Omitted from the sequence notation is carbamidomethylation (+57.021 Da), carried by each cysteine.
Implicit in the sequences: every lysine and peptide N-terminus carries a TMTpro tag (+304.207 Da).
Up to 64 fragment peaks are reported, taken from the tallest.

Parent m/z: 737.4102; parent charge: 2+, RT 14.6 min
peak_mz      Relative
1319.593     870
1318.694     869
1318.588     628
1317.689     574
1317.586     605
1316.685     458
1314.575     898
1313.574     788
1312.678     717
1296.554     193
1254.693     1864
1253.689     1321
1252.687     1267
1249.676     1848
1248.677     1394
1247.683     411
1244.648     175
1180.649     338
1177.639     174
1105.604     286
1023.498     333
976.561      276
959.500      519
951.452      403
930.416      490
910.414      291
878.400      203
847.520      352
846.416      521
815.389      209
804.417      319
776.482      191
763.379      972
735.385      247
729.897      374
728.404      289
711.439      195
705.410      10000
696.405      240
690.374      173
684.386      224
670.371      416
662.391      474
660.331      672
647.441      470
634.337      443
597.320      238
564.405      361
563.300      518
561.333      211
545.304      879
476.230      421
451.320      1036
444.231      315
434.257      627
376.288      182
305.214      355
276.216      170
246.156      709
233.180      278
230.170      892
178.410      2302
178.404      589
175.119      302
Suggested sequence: EEAEM(ox)LK (90%)
Elemental formula: C51[13C]14H110N10[15N]4O21S | Precursor mass error: +1.1 ppm | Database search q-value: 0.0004 | Neutral mass: 1472.806 Da | Residues whose order the peaks leave open: none
Peak identities: 305.214 intact tag, 434.257 b1, 451.320 y1, 563.300 b2, 564.405 y2, 634.337 b3, 647.441 y3-CH4SO, 705.410 prec-CH4SO++, 711.439 y3, 728.404 prec-H2O++, 735.385 a4, 763.379 b4, 776.482 y4-CH4SO, 846.416 b5-CH4SO, 847.520 y5-CH4SO, 910.414 b5, 959.500 b6-CH4SO, 976.561 y6-CH4SO, 1023.498 b6

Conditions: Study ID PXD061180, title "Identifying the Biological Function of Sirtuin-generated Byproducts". The sample is from Homo sapiens. The sample: strain: HCT116; material: cell lysate; extract: soluble fraction after 48-58 °C heat gradient; multiplexed treatments: water control, O-acetyl-ADP-ribose, ADP-ribose, nicotinamide, NAD, AMP (1 mM each). Proteolytic enzyme: trypsin. Mass spectrometer Orbitrap Fusion Lumos, fragmentation HCD.